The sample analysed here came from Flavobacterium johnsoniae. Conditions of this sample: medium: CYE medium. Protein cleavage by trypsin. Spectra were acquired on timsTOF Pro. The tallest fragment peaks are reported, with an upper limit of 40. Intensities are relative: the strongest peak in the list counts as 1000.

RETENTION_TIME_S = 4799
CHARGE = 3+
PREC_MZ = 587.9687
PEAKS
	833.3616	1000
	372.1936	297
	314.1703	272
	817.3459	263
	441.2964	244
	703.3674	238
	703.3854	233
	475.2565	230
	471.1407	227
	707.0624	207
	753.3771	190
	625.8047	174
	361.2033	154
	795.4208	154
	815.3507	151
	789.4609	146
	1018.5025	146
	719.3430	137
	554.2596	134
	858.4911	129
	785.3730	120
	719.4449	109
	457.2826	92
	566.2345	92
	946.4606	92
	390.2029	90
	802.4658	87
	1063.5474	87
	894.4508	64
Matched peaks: b3 at 314.1703, int(ELF-H2O) at 372.1936, int(ELF) at 390.2029, y5 at 475.2565, b6 at 703.3674, y8-H2O at 815.3507, y8 at 833.3616, y9 at 946.4606
First choice: ALELFELIDENEAAGK (prob. 90%)
Modifications: none
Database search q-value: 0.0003
Protein: Ferritin (SAMN05444388_109126, A0A1M5S586)
Position in protein: 146-161
Species: Flavobacterium johnsoniae